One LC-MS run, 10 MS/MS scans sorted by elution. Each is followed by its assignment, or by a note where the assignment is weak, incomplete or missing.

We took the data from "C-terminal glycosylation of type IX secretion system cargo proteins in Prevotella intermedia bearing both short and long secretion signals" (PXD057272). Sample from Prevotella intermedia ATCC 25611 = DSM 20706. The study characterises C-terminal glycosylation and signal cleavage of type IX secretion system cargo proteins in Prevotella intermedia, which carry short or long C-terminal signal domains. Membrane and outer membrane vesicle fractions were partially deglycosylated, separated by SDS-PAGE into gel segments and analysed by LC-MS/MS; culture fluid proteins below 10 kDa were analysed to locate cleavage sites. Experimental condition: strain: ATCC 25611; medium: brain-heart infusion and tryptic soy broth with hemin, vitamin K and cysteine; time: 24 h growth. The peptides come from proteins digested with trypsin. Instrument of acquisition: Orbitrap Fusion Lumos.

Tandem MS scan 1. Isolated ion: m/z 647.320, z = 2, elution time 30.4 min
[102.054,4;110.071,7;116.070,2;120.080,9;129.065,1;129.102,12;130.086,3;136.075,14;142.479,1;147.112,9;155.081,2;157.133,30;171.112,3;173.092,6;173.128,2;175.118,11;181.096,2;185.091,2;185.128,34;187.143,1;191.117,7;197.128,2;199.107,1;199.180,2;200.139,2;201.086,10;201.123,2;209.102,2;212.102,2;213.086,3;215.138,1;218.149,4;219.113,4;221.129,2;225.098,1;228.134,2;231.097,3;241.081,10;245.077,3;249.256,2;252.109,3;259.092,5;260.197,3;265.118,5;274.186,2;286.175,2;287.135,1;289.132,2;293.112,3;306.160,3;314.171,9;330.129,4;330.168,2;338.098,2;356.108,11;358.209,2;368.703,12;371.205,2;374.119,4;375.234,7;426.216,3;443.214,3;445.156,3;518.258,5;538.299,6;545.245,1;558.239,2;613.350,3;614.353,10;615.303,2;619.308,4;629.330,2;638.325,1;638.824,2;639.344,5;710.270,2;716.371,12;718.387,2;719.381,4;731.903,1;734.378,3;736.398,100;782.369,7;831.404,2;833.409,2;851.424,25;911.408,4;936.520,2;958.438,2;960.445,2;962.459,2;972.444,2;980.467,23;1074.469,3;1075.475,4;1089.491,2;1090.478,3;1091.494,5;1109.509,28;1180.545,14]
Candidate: no confident match

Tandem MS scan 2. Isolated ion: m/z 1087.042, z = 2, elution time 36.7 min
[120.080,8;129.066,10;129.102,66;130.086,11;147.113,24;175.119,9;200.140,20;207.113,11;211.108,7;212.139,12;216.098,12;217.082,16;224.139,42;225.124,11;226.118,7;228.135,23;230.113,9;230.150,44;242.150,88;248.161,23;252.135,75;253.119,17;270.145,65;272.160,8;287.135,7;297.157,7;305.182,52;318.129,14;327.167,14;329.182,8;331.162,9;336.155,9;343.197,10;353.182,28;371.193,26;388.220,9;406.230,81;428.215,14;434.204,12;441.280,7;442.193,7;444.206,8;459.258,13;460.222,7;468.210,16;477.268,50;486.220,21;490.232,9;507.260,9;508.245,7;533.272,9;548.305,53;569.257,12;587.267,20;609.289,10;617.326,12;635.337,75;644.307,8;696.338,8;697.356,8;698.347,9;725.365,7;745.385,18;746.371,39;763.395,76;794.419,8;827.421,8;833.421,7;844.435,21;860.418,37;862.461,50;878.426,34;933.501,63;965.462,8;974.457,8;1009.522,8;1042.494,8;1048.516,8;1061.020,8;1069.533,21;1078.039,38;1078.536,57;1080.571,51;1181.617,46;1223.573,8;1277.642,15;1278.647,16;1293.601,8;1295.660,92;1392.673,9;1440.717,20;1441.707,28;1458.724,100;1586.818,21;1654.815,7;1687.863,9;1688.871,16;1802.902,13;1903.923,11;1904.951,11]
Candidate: [+42.0106]-NLTDTKYNTFAVQSAATGTK (0.90)
Mods: acetylation on the N-terminus
Matched peaks: y(1) +K 147.11, y(2) +T 248.16, y(3) +G 305.18, y(4) +T 406.23, y(5) +A 477.27, y(6) +A 548.31, y(7) +S 635.34, y(8) +Q 763.40, y(9) +V 862.46, y(10) +A 933.50, y(11) +F 1080.57, y(12) +T 1181.62, y(13) +N 1295.66, y(14) +Y 1458.72, y(15) +K 1586.82, y(16) +T 1687.86, y(16)^2 844.44, y(17) +D 1802.90, b(2) +[+42.0106]-NL 270.15, b(3) +T 371.19, b(4) +D 486.22, b(5) +T 587.27, b(7) +KY 878.43, y(1)-H2O 129.10, y(1)-NH3 130.09, y(2)-H2O 230.15, y(4)-H2O 388.22, y(5)-H2O 459.26, y(7)-H2O 617.33, y(8)-H2O 745.39, y(8)-NH3 746.37, y(13)-H2O 1277.64, y(14)-H2O 1440.72, y(14)-NH3 1441.71, b(2)-H2O 252.14, b(2)-NH3 253.12, b(3)-H2O 353.18, b(4)-H2O 468.21, b(5)-H2O 569.26, b(6)-H2O 697.36, b(7)-H2O 860.42, b(8)-H2O 974.46, b(11)-H2O 1293.60, b(12)-H2O 1392.67, a(1) 129.07, a(2) 242.15, a(3) 343.20, prec-H2O^2 1078.04, prec-NH3^2 1078.54, internal VQ-CO 200.14, internal NT 216.10, internal TD 217.08, internal VQ 228.14, internal SAA 230.11, internal QSA 287.14, internal TDT 318.13, internal SAAT 331.16, internal NTFA 434.20, internal TKYN 507.26, internal DTKY 508.25, imm. F 120.08, y(13)-H2O 13C 1278.65, y(16) 13C 1688.87

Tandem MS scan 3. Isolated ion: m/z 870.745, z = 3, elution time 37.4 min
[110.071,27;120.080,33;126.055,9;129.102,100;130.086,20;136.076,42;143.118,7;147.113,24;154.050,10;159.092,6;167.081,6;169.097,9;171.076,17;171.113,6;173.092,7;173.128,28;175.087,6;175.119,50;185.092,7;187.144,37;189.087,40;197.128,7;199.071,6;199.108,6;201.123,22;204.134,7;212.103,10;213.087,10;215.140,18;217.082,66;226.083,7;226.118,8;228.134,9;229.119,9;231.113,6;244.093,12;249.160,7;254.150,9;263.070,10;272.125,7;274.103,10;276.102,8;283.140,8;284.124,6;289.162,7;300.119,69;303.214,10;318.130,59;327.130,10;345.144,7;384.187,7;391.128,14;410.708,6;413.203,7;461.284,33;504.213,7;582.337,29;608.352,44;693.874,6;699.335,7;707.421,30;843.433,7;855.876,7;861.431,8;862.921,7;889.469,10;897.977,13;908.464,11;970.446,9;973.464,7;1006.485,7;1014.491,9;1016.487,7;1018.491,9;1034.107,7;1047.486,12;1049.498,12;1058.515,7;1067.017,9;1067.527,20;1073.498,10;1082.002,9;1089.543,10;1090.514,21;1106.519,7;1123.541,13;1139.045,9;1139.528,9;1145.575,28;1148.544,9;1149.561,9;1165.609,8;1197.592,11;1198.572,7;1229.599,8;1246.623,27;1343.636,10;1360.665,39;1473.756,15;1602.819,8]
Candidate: SETISTQDM[+15.9949]QLNTGW[+31.9898]YVFGTKR (0.85)
Mods: oxidation on M9 and dioxidation on W15
Matched peaks: y(1) +R 175.12, y(2) +K 303.21, y(4) +GT 461.28, y(5) +F 608.35, y(6) +V 707.42, y(9) +GW[+31.9898]Y 1145.58, y(10) +T 1246.62, y(11) +N 1360.67, y(12) +L 1473.76, y(18)^2 1090.51, b(2) +SE 217.08, b(3) +T 318.13, y(10)-NH3 1229.60, y(11)-NH3 1343.64, y(18)-CH4SO^2 1058.52, y(18)-NH3^2 1082.00, b(2)-H2O 199.07, b(3)-H2O 300.12, b(4)-H2O 413.20, a(2) 189.09, internal IS-CO 173.13, internal TI-CO 187.14, internal TI-H2O 197.13, internal IS 201.12, internal TI 215.14, internal LN 228.13, internal QD 244.09, internal DM[+15.9949] 263.07, internal M[+15.9949]Q 276.10, internal TQD-H2O 327.13, internal TQD 345.14, internal QDM[+15.9949] 391.13, internal DM[+15.9949]QL 504.21, imm. F 120.08, imm. Y 136.08, imm. W 159.09

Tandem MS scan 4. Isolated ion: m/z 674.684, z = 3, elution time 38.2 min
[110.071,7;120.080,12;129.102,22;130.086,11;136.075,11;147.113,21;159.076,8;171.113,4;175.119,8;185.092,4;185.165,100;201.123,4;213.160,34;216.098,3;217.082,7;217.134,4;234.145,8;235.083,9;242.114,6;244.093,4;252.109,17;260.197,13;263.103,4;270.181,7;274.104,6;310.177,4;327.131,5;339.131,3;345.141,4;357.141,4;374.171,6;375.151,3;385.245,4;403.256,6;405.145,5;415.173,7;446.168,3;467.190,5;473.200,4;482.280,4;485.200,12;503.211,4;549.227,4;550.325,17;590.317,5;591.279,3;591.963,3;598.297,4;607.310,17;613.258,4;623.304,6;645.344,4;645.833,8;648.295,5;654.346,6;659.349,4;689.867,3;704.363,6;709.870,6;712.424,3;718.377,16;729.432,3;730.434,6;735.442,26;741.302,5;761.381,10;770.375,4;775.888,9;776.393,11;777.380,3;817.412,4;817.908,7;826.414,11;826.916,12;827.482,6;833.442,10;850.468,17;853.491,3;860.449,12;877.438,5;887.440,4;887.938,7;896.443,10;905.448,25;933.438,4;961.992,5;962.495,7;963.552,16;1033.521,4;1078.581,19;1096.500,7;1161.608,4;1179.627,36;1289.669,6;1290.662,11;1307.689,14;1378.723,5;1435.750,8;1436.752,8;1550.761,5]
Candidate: VLGTTDGAQTDLDGKFE[+14.0157]LK (0.90)
Mods: methylation on E17
Matched peaks: y(1) +K 147.11, y(2) +L 260.20, y(3) +E[+14.0157] 403.26, y(4) +F 550.33, y(6) +GK 735.44, y(7) +D 850.47, y(8) +L 963.55, y(8)^2 482.28, y(9) +D 1078.58, y(10) +T 1179.63, y(10)^2 590.32, y(11) +Q 1307.69, y(11)^2 654.35, y(12) +A 1378.72, y(12)^2 689.87, y(13) +G 1435.75, y(13)^2 718.38, y(14) +D 1550.76, y(14)^2 775.89, y(15)^2 +T 826.41, y(17)^2 +GT 905.45, y(18)^2 +L 961.99, b(2) +VL 213.16, b(3) +G 270.18, y(1)-H2O 129.10, y(1)-NH3 130.09, y(3)-H2O 385.25, y(7)-NH3 833.44, y(10)-H2O 1161.61, y(11)-H2O 1289.67, y(11)-NH3 1290.66, y(11)-H2O^2 645.34, y(11)-NH3^2 645.83, y(15)-H2O^2 817.41, y(15)-NH3^2 817.91, y(17)-H2O^2 896.44, a(2) 185.17, internal GT 159.08, internal LG 171.11, internal TD 217.08, internal DGA 244.09, internal TDG 274.10, internal QTD-H2O 327.13, internal QTD 345.14, internal GTTD 375.15, imm. F 120.08, y(14)^2 13C 776.39, y(15)^2 13C 826.92, y(18)^2 13C 962.50, y(13) 13C 1436.75

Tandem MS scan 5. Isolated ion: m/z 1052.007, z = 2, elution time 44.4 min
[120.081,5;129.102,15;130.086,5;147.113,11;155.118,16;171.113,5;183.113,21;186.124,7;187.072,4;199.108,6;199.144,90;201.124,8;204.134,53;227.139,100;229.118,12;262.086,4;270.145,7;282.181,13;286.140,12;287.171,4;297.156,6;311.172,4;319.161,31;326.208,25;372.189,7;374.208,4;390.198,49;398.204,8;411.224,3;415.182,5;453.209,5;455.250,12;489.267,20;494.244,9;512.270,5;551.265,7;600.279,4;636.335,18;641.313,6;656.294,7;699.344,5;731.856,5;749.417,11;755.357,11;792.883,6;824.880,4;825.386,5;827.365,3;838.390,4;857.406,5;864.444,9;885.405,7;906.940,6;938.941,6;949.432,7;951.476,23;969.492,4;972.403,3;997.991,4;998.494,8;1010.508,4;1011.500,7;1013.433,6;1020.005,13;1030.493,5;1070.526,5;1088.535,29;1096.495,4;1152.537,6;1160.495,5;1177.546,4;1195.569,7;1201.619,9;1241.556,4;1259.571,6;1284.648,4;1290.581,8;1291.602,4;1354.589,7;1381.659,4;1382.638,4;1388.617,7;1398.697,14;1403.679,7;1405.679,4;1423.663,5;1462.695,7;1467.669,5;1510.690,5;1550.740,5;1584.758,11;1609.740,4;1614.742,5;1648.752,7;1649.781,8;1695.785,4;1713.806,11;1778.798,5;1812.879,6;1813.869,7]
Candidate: [+26.0157]-TVVEGEGGM[+15.9949]IHSDIFVADGK (0.75)
Matched peaks: y(1) +K 147.11, y(2) +G 204.13, y(3) +D 319.16, y(4) +A 390.20, y(5) +V 489.27, y(6) +F 636.34, y(7) +I 749.42, y(8) +D 864.44, y(9) +S 951.48, y(10) +H 1088.54, y(11) +I 1201.62, y(13) +GM[+15.9949] 1405.68, y(14) +G 1462.70, y(14)^2 731.86, y(16) +GE 1648.75, y(16)^2 824.88, y(18)^2 +VE 938.94, b(2) +[+26.0157]-TV 227.14, b(3) +V 326.21, b(4) +E 455.25, b(5) +G 512.27, b(6) +E 641.31, b(8) +GG 755.36, b(11) +M[+15.9949]IH 1152.54, b(13) +SD 1354.59, b(14) +I 1467.67, b(15) +F 1614.74, b(16) +V 1713.81, b(16)^2 857.41, y(1)-H2O 129.10, y(1)-NH3 130.09, y(2)-H2O 186.12, y(4)-H2O 372.19, y(10)-H2O 1070.53, y(12)-CH4SO 1284.65, y(14)-CH4SO 1398.70, y(16)-CH4SO 1584.76, y(16)-CH4SO^2 792.88, y(18)-CH4SO 1812.88, y(18)-CH4SO^2 906.94, b(9)-CH4SO 838.39, b(14)-CH4SO 1403.68, b(15)-CH4SO 1550.74, b(16)-H2O 1695.79, a(2) 199.14, prec-CH4SO^2 1020.01, internal VA 171.11, internal EG 187.07, internal VE-CO 201.12, internal VE 229.12, internal GGM[+15.9949] 262.09, internal VEG 286.14, internal VEGE 415.18, internal IHSD 453.21, imm. F 120.08, y(16)^2 13C 825.39, y(18)-CH4SO 13C 1813.87

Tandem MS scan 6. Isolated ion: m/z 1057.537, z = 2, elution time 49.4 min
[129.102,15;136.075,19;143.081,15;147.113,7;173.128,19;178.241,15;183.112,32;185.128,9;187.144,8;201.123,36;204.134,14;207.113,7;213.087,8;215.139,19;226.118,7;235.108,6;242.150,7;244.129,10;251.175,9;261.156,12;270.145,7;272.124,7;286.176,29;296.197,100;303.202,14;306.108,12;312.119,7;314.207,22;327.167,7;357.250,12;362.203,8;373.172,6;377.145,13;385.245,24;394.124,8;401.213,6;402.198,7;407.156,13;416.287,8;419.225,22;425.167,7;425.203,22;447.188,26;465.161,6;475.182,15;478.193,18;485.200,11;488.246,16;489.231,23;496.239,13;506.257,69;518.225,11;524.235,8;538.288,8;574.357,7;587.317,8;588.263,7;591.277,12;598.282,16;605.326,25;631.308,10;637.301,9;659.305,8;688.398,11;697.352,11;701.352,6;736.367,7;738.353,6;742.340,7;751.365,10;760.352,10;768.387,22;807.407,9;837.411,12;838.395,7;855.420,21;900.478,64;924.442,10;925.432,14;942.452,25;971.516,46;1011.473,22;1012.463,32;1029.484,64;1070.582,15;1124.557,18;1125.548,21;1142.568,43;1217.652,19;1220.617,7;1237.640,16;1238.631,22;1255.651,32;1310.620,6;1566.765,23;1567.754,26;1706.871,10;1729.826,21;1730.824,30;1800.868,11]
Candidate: VTLAYD[-18.0106]DVLLSSSYVSGTNK (0.45) / VTLAYDD[-18.0106]VLLSSSYVSGTNK (0.45)
Localization is not certain.
Matched peaks (top candidate): y(1) +K 147.11, y(2) +N 261.16, y(3) +T 362.20, y(4) +G 419.23, y(5) +S 506.26, y(6) +V 605.33, y(7) +Y 768.39, y(8) +S 855.42, y(9) +S 942.45, y(10) +S 1029.48, y(11) +L 1142.57, y(12) +L 1255.65, y(15) +D[-18.0106]DV 1566.77, y(16) +Y 1729.83, y(17) +A 1800.87, b(2) +VT 201.12, b(3) +L 314.21, b(4) +A 385.25, b(7) +YD[-18.0106]D 760.35, y(1)-H2O 129.10, y(2)-NH3 244.13, y(4)-H2O 401.21, y(4)-NH3 402.20, y(5)-H2O 488.25, y(5)-NH3 489.23, y(6)-H2O 587.32, y(7)-NH3 751.37, y(8)-H2O 837.41, y(8)-NH3 838.40, y(9)-H2O 924.44, y(9)-NH3 925.43, y(10)-H2O 1011.47, y(10)-NH3 1012.46, y(11)-H2O 1124.56, y(11)-NH3 1125.55, y(12)-H2O 1237.64, y(12)-NH3 1238.63, b(2)-H2O 183.11, b(3)-H2O 296.20, b(7)-H2O 742.34, a(2) 173.13, a(4) 357.25, internal LA 185.13, internal TL-CO 187.14, internal AY-CO 207.11, internal TL 215.14, internal AY 235.11, internal TLA 286.18, internal D[-18.0106]DV 312.12, internal SSSY 425.17, internal D[-18.0106]DVL 425.20, internal YD[-18.0106]DV 475.18, imm. Y 136.08, y(16) 13C 1730.82

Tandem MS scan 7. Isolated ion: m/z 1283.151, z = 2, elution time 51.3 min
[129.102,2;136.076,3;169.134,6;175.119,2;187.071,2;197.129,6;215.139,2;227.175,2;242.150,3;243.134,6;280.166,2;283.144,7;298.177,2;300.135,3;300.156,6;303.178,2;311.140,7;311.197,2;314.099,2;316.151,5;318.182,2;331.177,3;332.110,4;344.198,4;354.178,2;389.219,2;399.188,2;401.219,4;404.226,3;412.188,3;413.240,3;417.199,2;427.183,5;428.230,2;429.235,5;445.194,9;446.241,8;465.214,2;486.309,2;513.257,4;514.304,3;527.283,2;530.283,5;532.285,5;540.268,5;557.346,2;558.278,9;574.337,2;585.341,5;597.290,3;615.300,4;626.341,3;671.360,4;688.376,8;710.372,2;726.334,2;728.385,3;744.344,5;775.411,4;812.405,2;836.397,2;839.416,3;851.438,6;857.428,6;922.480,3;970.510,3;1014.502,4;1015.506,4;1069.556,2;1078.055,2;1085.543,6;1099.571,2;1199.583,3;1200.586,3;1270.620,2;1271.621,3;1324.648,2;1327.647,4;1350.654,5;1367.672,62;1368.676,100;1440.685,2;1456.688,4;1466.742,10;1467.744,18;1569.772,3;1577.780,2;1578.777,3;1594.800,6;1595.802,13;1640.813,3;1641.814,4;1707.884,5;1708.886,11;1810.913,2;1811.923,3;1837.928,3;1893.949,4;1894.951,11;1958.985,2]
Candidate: IESDLLGELQVPANAYYGVQTQR via the M+1 peak (0.80) / IESDLLGELQ[+0.9840]VPANAYYGVQTQR (0.10)
Matched peaks (top candidate): y(1) +R 175.12, y(2) +Q 303.18, y(3) +T 404.23, y(4) +Q 532.29, y(6) +GV 688.38, y(7) +Y 851.44, y(8) +Y 1014.50, y(9) +A 1085.54, y(10) +N 1199.58, y(11) +A 1270.62, y(12) +P 1367.67, y(13) +V 1466.74, y(14) +Q 1594.80, y(15) +L 1707.88, y(17) +GE 1893.95, b(2) +IE 243.13, b(4) +SD 445.19, b(5) +L 558.28, b(6) +L 671.36, b(7) +G 728.39, b(8) +E 857.43, b(9) +L 970.51, y(12)-NH3 1350.65, y(14)-NH3 1577.78, b(4)-H2O 427.18, b(5)-H2O 540.27, b(7)-H2O 710.37, b(8)-H2O 839.42, a(2) 215.14, a(4) 417.20, a(5) 530.28, internal LGE 300.16, internal ESD-H2O 314.10, internal SDL 316.15, internal ESD 332.11, internal PANA 354.18, internal LLGE 413.24, internal SDLL 429.24, imm. Y 136.08, y(8) 13C 1015.51, y(10) 13C 1200.59, y(11) 13C 1271.62, y(12) 13C 1368.68, y(13) 13C 1467.74, y(14)-NH3 13C 1578.78, y(14) 13C 1595.80, y(15) 13C 1708.89, y(17) 13C 1894.95

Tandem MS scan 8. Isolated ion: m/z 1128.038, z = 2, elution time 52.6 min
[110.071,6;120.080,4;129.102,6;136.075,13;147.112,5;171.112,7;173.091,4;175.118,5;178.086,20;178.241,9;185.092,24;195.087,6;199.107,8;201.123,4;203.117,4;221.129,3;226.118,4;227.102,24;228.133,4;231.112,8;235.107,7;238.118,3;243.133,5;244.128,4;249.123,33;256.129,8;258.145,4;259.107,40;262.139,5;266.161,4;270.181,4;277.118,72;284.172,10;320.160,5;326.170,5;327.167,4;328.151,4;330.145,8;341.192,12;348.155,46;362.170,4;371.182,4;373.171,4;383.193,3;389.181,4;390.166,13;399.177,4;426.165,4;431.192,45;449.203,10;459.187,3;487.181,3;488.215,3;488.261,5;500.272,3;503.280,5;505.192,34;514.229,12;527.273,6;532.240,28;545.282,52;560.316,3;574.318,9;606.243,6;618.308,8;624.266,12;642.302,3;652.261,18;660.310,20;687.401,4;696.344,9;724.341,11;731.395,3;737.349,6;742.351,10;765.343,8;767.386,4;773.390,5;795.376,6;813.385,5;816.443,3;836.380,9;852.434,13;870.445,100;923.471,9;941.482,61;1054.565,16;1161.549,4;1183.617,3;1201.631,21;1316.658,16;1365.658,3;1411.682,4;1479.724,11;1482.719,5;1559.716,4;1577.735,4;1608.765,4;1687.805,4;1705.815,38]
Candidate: [+42.0106]-YAATTPEYDFIAPIDGFGHK (0.90)
Mods: acetylation on the N-terminus
Matched peaks: y(1) +K 147.11, y(2) +H 284.17, y(3) +G 341.19, y(4) +F 488.26, y(5) +G 545.28, y(6) +D 660.31, y(7) +I 773.39, y(8) +P 870.45, y(9) +A 941.48, y(10) +I 1054.57, y(11) +F 1201.63, y(12) +D 1316.66, y(13) +Y 1479.72, y(14) +E 1608.77, y(15) +P 1705.82, b(2) +[+42.0106]-YA 277.12, b(3) +A 348.16, b(4) +T 449.20, y(1)-H2O 129.10, y(2)-H2O 266.16, y(6)-H2O 642.30, y(8)-H2O 852.43, y(9)-H2O 923.47, y(11)-H2O 1183.62, y(15)-H2O 1687.81, b(2)-H2O 259.11, b(3)-H2O 330.15, b(4)-H2O 431.19, b(5)-H2O 532.24, b(14)-H2O 1577.74, a(1) 178.09, a(2) 249.12, a(3) 320.16, internal TP-CO 171.11, internal AT 173.09, internal GH 195.09, internal TP 199.11, internal AAT-H2O 226.12, internal PE 227.10, internal AAT 244.13, internal PID 326.17, internal TPE 328.15, internal PIDG 383.19, internal PEY 390.17, internal GFGH 399.18, internal YDF 426.17, internal PEYD 505.19, internal PEYDF 652.26, internal PEYDFI 765.34, imm. H 110.07, imm. F 120.08, imm. Y 136.08

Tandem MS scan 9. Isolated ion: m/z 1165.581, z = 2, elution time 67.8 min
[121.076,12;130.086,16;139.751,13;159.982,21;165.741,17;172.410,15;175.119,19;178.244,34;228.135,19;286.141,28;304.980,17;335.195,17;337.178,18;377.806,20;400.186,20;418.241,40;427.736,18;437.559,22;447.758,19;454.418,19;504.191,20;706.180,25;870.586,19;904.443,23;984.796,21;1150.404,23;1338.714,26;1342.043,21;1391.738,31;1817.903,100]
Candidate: DGLNIPDDVVQFIAQTAN[+0.9840]GSVR (0.90)
Mods: deamidation on N18
Matched peaks: y(1) +R 175.12, y(4) +GSV 418.24, y(9) 904.44, y(13) 1391.74, y(17) 1817.90, b(3) +DGL 286.14, b(4) +N 400.19

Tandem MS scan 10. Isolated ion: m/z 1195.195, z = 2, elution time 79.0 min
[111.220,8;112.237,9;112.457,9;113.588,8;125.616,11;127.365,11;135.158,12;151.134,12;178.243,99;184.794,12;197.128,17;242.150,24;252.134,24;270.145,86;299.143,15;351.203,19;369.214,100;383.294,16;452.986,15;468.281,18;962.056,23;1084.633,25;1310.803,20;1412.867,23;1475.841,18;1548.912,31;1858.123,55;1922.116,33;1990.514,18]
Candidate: [+42.0106]-GGIVVPVIHTLLLTVLAM[+15.9949]SIER (0.30)
Matched peaks: y(13) 1475.84, y(17) 1922.12, b(3) +[+42.0106]-GGI 270.15, b(4) +V 369.21, b(5) +V 468.28, y(10)-CH4SO 1084.63, y(12)-CH4SO 1310.80, y(14)-CH4SO 1548.91, y(17)-CH4SO 1858.12, b(3)-H2O 252.13, b(4)-H2O 351.20, a(3) 242.15, internal VP 197.13